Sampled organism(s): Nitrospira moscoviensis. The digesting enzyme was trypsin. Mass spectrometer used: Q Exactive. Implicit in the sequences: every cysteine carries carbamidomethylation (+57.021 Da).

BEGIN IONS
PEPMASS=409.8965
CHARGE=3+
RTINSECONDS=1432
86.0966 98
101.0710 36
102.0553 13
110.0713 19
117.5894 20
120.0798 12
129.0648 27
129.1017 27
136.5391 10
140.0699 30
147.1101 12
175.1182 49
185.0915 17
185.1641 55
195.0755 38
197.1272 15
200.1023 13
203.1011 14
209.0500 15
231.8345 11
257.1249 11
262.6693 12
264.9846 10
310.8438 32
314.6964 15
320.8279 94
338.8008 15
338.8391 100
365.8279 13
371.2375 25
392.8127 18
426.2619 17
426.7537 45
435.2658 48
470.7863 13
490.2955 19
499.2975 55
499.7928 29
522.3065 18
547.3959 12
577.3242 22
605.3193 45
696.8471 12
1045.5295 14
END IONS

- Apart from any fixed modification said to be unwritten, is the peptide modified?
  No.

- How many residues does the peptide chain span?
  It contains 11 residues.

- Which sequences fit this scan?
  #1 ETGAQLSPLRR (prob. 99%)

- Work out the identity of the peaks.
  86.0966 is immonium L/I, 101.0710 is immonium Q, 102.0553 is a1, 175.1182 is y1, 203.1011 is a2, 257.1249 is int GAQ, 262.6693 is y4-NH3^2, 314.6964 is y5^2, 371.2375 is y6^2, 426.2619 is y7-H2O^2, 426.7537 is y7-NH3^2, 435.2658 is y7^2, 470.7863 is y8^2, 490.2955 is y9-H2O^2, 499.2975 is y9^2

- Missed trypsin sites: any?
  1, on the C-terminal side of R10.

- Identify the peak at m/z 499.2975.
  At m/z 499.2975 the ion is y9^2, which denotes the last 9 residues (GAQLSPLRR), charge 2+.

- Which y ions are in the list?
  y1, y5, y6, y7, y8 and y9.